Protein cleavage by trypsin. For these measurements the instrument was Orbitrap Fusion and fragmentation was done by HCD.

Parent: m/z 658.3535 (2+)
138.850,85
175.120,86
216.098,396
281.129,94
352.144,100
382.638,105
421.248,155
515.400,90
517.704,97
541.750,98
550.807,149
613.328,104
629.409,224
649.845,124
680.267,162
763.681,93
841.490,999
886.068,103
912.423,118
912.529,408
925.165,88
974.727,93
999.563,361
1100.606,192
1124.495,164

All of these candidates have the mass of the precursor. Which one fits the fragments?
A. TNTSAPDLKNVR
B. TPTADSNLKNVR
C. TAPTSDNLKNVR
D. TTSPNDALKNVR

The answer is A. Matched b and y ion counts: 9 for A, 2 for B, 2 for C and 2 for D.

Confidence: 0.99
Ions assigned:
| m/z | ion |
|---|---|
| 841.490 | y7 |
| 912.529 | y8 |
| 216.098 | b2 |
| 999.563 | y9 |
| 629.409 | y5 |
| 1100.606 | y10 |
| 421.248 | y7^2 |
| 550.807 | y10^2 |
| 649.845 | precursor-NH3^2 |
| 175.120 | y1 |